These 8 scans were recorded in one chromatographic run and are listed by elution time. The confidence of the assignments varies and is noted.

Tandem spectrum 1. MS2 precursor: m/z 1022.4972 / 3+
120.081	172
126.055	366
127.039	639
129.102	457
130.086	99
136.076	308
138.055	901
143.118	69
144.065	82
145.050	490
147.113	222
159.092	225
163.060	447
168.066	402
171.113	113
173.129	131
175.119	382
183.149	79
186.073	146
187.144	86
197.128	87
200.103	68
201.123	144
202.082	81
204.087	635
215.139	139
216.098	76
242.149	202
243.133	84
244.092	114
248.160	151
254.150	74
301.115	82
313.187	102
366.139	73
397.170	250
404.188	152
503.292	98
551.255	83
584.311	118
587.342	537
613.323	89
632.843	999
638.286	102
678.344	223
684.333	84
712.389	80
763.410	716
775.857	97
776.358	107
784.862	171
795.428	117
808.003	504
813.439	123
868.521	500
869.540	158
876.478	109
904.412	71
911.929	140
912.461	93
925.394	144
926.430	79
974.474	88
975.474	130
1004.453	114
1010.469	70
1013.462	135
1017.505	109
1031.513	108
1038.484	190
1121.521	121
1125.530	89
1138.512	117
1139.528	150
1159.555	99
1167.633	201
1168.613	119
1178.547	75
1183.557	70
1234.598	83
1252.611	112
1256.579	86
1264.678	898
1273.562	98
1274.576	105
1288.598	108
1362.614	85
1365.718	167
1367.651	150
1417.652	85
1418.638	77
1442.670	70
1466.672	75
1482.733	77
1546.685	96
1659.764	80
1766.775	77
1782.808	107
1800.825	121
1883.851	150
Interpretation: NADLHSGTELTLDNSMTPPSDPALPLETK as its M+1 isotope
Conf.: 99%
Residues whose order the peaks leave open: N1-D3, L4-H5, G7-E9, N14-S15, P19-D21, P22-L24, P25-E27
Fragment annotation: 129.102 y1-H2O | 130.086 y1-NH3 | 147.113 y1 | 248.160 y2 | 301.115 b3 | 397.170 b4-NH3 | 551.255 b5 | 584.311 y11²⁺ | 587.342 y5 | 632.843 y12²⁺ | 638.286 b6 | 684.333 b13²⁺ | 775.857 b15-H2O²⁺ | 776.358 b15-NH3²⁺ | 784.862 b15²⁺ | 868.521 y8 | 925.394 b9 | 1038.484 b10 | 1121.521 b11-H2O | 1138.512 b22-H2O²⁺ | 1139.528 b11 | 1167.633 y11 | 1234.598 b12-H2O | 1252.611 b12 | 1264.678 y12 | 1365.718 y13 | 1367.651 b13 | 1782.808 b17-H2O | 1800.825 b17

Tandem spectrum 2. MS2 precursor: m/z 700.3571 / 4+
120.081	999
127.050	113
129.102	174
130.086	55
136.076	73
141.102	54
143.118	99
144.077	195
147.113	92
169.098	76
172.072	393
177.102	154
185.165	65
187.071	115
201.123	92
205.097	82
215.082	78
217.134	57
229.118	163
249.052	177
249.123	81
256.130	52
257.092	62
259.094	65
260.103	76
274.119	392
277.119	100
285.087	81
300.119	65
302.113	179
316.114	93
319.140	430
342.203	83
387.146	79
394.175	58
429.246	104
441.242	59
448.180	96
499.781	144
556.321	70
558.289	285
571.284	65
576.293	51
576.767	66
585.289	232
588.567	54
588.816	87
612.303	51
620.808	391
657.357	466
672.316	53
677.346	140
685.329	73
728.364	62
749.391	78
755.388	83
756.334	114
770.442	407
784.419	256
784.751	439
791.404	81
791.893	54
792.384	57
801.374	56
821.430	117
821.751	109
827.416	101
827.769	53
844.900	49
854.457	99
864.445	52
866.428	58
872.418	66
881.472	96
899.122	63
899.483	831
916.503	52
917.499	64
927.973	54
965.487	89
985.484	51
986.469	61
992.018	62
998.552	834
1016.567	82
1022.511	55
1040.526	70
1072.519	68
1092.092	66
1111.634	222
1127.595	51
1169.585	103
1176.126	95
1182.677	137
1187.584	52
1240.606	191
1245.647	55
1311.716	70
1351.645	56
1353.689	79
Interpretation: NGFEPASLKEEVGEEAIVELVEN[Ammonia-loss]GKK
Conf.: 70%
Fragment annotation: 120.081 imm(F) | 129.102 y1-H2O | 130.086 y1-NH3 | 141.102 PA-CO internal | 144.077 a2 | 147.113 y1 | 169.098 PA internal | 172.072 b2 | 177.102 GF-CO internal | 187.071 GE internal | 201.123 SL internal | 205.097 GF internal | 229.118 EV internal | 249.123 FE-CO internal | 256.130 PAS internal | 259.094 EE internal | 277.119 FE internal | 302.113 b3-NH3 | 316.114 GEE internal | 319.140 b3 | 342.203 IVE internal | 429.246 y4 | 441.242 y8-H2O²⁺ | 448.180 b4 | 499.781 y9²⁺ | 556.321 y10²⁺ | 558.289 y5 | 657.357 y6 | 749.391 y14²⁺ | 770.442 y7 | 784.419 y22³⁺ | 784.751 y22³⁺ iso1 | 881.472 y8-H2O | 899.483 y8 | 927.973 y17²⁺ | 992.018 y18²⁺ | 998.552 y9 | 1092.092 y20²⁺ | 1111.634 y10 | 1127.595 y21²⁺ | 1176.126 y22²⁺ | 1182.677 y11 | 1311.716 y12

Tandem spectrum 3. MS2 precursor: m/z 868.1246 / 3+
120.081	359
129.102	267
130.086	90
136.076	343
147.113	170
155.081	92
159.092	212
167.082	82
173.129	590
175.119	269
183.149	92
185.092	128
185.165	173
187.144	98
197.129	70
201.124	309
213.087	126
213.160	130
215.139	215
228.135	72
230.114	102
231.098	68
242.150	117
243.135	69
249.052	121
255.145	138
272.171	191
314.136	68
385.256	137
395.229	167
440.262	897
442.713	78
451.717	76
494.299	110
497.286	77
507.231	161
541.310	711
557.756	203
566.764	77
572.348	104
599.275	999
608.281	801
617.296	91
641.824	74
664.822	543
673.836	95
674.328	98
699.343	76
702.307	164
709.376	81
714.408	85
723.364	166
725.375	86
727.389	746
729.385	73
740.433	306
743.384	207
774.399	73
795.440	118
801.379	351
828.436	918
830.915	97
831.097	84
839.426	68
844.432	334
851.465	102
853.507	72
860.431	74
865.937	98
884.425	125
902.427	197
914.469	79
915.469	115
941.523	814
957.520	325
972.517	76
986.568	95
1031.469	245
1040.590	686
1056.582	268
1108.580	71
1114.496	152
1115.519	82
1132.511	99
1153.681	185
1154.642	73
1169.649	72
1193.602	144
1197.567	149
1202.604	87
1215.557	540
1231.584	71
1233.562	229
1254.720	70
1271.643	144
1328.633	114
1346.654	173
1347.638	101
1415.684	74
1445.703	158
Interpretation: unassigned

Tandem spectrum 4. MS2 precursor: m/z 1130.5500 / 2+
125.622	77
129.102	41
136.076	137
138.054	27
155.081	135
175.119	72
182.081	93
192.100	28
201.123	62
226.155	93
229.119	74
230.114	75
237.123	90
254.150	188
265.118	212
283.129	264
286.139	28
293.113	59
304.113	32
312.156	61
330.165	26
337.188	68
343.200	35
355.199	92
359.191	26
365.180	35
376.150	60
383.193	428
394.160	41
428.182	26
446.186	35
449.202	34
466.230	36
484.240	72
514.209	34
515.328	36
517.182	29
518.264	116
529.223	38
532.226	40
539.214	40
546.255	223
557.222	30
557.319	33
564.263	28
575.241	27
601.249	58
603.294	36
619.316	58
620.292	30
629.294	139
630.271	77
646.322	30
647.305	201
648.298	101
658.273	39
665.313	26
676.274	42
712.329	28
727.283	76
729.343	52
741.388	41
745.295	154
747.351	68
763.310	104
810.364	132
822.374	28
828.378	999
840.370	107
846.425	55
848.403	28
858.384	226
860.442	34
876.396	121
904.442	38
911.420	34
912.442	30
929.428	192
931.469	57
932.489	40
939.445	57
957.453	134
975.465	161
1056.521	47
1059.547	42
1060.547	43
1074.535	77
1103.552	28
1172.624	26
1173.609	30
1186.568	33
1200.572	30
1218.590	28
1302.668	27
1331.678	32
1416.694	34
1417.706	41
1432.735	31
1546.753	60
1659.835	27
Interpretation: EVTSDSGSIVVSGLTPGVEYTY
Conf.: 99%
Residues whose order the peaks leave open: E1-V2, S4-D5, S6-G7, S12-G13, P16-V18, E19-Y20
Fragment annotation: 136.076 imm(Y) | 155.081 PG internal | 182.081 y1 | 201.123 a2 | 229.119 b2 | 254.150 PGV internal | 265.118 y2-H2O | 283.129 y2 | 286.139 GVE internal | 293.113 EY internal | 304.113 TSD internal | 312.156 b3-H2O | 330.165 b3 | 343.200 VVSG internal | 355.199 TPGV internal | 359.191 SGLT internal | 376.150 EYT-H2O internal | 383.193 PGVE internal | 394.160 EYT internal | 428.182 y3-H2O | 449.202 GVEY internal | 514.209 b5-H2O | 532.226 b5 | 546.255 PGVEY internal | 557.222 y4-H2O | 575.241 y4 | 601.249 b6-H2O | 647.305 PGVEYT internal | 658.273 b7-H2O | 676.274 b7 | 745.295 b8-H2O | 763.310 b8 | 810.364 y7-H2O | 828.378 y7 | 848.403 a9 | 858.384 b9-H2O | 876.396 b9 | 911.420 y8-H2O | 929.428 y8 | 957.453 b10-H2O | 975.465 b10 | 1056.521 b11-H2O | 1074.535 b11 | 1186.568 y11 | 1200.572 b13-H2O | 1218.590 b13 | 1331.678 b14 | 1432.735 b15

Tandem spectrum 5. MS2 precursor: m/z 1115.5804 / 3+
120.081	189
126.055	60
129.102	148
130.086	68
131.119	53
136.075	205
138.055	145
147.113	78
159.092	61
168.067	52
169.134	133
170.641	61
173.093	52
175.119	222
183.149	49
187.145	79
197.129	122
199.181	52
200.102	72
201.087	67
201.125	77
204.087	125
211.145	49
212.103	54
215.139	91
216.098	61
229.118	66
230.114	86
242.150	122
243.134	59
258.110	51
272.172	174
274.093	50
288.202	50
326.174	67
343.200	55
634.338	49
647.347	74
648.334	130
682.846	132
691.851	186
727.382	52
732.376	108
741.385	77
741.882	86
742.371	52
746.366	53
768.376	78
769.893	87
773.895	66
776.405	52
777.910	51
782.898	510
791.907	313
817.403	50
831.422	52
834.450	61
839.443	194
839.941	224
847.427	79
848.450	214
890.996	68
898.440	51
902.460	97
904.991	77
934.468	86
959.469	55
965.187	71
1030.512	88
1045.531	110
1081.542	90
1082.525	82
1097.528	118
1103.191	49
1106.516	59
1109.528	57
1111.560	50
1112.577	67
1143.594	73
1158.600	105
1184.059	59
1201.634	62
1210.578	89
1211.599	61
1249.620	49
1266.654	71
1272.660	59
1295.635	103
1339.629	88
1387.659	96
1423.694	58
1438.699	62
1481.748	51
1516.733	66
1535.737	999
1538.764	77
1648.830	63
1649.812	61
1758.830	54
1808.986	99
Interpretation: LTAEQAHFFLHSVTLIPVEEFSAEFVEPR as its M+1 isotope
Conf.: 99%
Residues whose order the peaks leave open: L1-T2, A3-F8, F25-E27
Fragment annotation: 120.081 imm(F) | 173.093 TA internal | 175.119 y1 | 183.149 IP-CO internal | 187.145 a2 | 197.129 b2-H2O | 200.102 QA internal | 201.087 AE internal | 201.125 VT internal | 211.145 IP internal | 215.139 b2 | 229.118 VE internal | 230.114 EQ-CO internal | 258.110 EQ internal | 272.172 y2 | 326.174 PVE internal | 647.347 y5 | 648.334 b11²⁺ | 682.846 b12-H2O²⁺ | 691.851 b12²⁺ | 732.376 b13-H2O²⁺ | 741.385 b13²⁺ | 741.882 b13²⁺ iso1 | 768.376 y13²⁺ | 776.405 y6 | 782.898 b14-H2O²⁺ | 791.907 b14²⁺ | 839.443 b15-H2O²⁺ | 839.941 b15-NH3²⁺ | 847.427 y7 | 848.450 b15²⁺ | 898.440 b8 | 904.991 b16²⁺ | 934.468 y8 | 1045.531 b9 | 1081.542 y9 | 1158.600 b10 | 1210.578 y10 | 1295.635 b11 | 1339.629 y11 | 1438.699 y12 | 1481.748 b13 | 1535.737 y13 | 1648.830 y14 | 1808.986 b16

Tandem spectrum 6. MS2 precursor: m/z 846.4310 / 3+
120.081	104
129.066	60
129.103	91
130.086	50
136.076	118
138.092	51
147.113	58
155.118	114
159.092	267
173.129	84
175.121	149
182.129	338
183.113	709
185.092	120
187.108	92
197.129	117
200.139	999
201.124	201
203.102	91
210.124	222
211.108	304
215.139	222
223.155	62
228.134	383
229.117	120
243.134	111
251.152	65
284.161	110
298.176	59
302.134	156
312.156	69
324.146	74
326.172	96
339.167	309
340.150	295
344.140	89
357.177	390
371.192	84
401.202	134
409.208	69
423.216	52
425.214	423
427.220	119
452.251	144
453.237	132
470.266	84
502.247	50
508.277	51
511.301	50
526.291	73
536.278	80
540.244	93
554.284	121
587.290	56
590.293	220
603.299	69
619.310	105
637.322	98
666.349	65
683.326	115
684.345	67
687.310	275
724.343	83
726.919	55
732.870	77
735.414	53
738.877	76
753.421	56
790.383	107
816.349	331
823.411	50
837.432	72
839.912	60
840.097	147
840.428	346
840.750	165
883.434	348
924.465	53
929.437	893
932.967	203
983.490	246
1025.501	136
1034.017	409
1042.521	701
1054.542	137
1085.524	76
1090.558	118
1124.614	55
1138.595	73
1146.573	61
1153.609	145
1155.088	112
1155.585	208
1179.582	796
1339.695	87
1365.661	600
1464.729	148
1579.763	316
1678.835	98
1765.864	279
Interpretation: QVEITTVSVDVWHILEFDYSR as its M+1 isotope
Conf.: 99%
Residues whose order the peaks leave open: Q1-V2, Y19-S20
Fragment annotation: 120.081 imm(F) | 136.076 imm(Y) | 159.092 imm(W) | 173.129 TV-CO internal | 175.121 y1 | 183.113 TV-H2O internal | 185.092 TT-H2O internal | 187.108 VS internal | 197.129 IT-H2O internal | 200.139 a2 | 201.124 TV internal | 203.102 TT internal | 210.124 b2-H2O | 211.108 b2-NH3 | 215.139 IT internal | 223.155 HI-CO internal | 228.134 b2 | 229.117 VE internal | 243.134 EI internal | 251.152 HI internal | 302.134 SVD internal | 324.146 WH internal | 339.167 b3-H2O | 340.150 b3-NH3 | 357.177 b3 | 401.202 VSVD internal | 423.216 VWH internal | 425.214 y3 | 452.251 b4-H2O | 453.237 b4-NH3 | 470.266 b4 | 540.244 y4 | 554.284 b5-NH3 | 590.293 y9²⁺ | 683.326 y10²⁺ | 687.310 y5 | 732.870 y11²⁺ | 738.877 b13-H2O²⁺ | 753.421 b7-H2O | 790.383 y12²⁺ | 816.349 y6 | 839.912 y13²⁺ | 840.097 precursor-H2O³⁺ | 840.428 precursor-NH3³⁺ | 883.434 y14²⁺ | 924.465 y15-NH3²⁺ | 929.437 y7 | 932.967 y15²⁺ | 983.490 y16²⁺ | 1025.501 y8-NH3 | 1034.017 y17²⁺ | 1042.521 y8 | 1054.542 b10-H2O | 1090.558 y18²⁺ | 1146.573 y19-NH3²⁺ | 1153.609 b11-H2O | 1155.088 y19²⁺ | 1155.585 y19²⁺ iso1 | 1179.582 y9 | 1339.695 b12-H2O | 1365.661 y10 | 1464.729 y11 | 1579.763 y12 | 1678.835 y13 | 1765.864 y14

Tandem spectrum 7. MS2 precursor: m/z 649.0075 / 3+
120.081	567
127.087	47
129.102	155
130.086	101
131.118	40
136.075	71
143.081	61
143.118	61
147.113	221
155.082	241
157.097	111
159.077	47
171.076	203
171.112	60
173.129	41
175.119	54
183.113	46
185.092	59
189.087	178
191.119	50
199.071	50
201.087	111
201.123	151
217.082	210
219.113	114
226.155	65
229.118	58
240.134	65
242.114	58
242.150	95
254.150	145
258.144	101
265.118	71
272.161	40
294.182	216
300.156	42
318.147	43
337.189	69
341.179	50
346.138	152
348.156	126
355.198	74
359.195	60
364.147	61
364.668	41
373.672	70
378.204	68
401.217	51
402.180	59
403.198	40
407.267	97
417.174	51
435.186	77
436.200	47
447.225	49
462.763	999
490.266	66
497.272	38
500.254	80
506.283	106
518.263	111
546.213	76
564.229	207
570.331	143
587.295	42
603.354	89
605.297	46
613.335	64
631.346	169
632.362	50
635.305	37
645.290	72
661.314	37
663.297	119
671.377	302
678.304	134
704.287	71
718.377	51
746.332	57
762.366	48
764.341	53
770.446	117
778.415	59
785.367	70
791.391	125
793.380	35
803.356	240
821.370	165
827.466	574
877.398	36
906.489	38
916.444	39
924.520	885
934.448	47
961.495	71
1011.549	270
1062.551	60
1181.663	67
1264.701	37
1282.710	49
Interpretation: N[Deamidated]TFAEVTGLSPGVTYLFK
Conf.: 99%
Residues whose order the peaks leave open: N1-T2
Fragment annotation: 120.081 imm(F) | 127.087 PG-CO internal | 129.102 y1-H2O | 130.086 y1-NH3 | 136.075 imm(Y) | 143.118 GL-CO internal | 147.113 y1 | 155.082 PG internal | 157.097 GV internal | 159.077 TG internal | 171.112 GL internal | 173.129 VT-CO internal | 183.113 VT-H2O internal | 185.092 SP internal | 189.087 a2 | 191.119 FA-CO internal | 199.071 b2-H2O | 201.087 AE internal | 201.123 VT internal | 217.082 b2 | 219.113 FA internal | 229.118 EV internal | 240.134 VTG-H2O internal | 242.114 SPG internal | 254.150 PGV internal | 258.144 VTG internal | 265.118 TY internal | 272.161 TGL internal | 294.182 y2 | 300.156 AEV internal | 341.179 SPGV internal | 346.138 b3-H2O | 348.156 FAE internal | 355.198 GLSP internal | 359.195 TGLS internal | 364.147 b3 | 378.204 TYL internal | 407.267 y3 | 417.174 b4-H2O | 435.186 b4 | 447.225 FAEV internal | 462.763 y8²⁺ | 497.272 y9-H2O²⁺ | 506.283 y9²⁺ | 518.263 PGVTY internal | 546.213 b5-H2O | 564.229 b5 | 570.331 y4 | 631.346 PGVTYL internal | 635.305 a6 | 645.290 b6-H2O | 663.297 b6 | 671.377 y5 | 746.332 b7-H2O | 764.341 b7 | 770.446 y6 | 803.356 b8-H2O | 821.370 b8 | 827.466 y7 | 906.489 y17-H2O²⁺ | 916.444 b9-H2O | 924.520 y8 | 934.448 b9 | 1011.549 y9 | 1181.663 y11 | 1264.701 y12-H2O | 1282.710 y12

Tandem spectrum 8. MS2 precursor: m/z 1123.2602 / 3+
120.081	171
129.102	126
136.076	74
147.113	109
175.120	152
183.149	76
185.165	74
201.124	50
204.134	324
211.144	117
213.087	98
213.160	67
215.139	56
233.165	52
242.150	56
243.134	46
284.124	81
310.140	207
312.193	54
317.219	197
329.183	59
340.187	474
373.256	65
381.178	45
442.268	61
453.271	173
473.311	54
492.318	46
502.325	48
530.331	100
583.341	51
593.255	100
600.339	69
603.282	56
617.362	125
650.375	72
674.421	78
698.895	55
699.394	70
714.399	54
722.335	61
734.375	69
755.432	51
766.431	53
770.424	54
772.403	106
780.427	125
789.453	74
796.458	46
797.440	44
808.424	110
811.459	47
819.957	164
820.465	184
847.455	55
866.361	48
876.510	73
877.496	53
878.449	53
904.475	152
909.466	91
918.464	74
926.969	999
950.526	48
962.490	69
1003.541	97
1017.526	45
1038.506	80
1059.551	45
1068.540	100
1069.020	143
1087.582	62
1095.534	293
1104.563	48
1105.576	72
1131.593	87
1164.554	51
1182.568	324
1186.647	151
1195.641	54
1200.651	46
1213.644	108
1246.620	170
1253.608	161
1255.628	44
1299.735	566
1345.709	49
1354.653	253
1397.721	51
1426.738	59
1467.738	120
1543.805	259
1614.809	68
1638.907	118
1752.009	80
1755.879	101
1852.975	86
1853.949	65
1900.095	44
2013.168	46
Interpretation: VIEESIHPPAILPLEIFITASGEEYSGGVIGK as its M+2 isotope
Conf.: 90%
Residues whose order the peaks leave open: V1-I2, E3-H7, P8-I11, G28-V29
Fragment annotation: 120.081 imm(F) | 129.102 y1-H2O | 136.076 imm(Y) | 147.113 y1 | 183.149 LP-CO internal | 185.165 a2 | 201.124 SI internal | 204.134 y2 | 211.144 LP internal | 213.160 b2 | 215.139 IT internal | 243.134 IE internal | 317.219 y3 | 340.187 PLE internal | 453.271 LPLE internal | 473.311 y5 | 492.318 PPAIL internal | 530.331 y6 | 600.339 y7-NH3 | 617.362 y7 | 650.375 b12²⁺ | 698.895 b13²⁺ | 699.394 b13²⁺ iso1 | 734.375 y15²⁺ | 755.432 b14²⁺ | 780.427 y8 | 808.424 b7 | 819.957 b15²⁺ | 820.465 b15²⁺ iso1 | 876.510 b16²⁺ | 909.466 y9 | 1038.506 y10 | 1095.534 y11 | 1164.554 y12-H2O | 1182.568 y12 | 1186.647 b11 | 1253.608 y13 | 1299.735 b12 | 1354.653 y14 | 1467.738 y15 | 1614.809 y16 | 1638.907 b15 | 1752.009 b16

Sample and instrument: Single run from the rat cardiomyoblast cell line H9c2, labelled GA. Conditions of this sample: strain: H9c2. The sample was digested using trypsin. The data were collected using HCD fragmentation.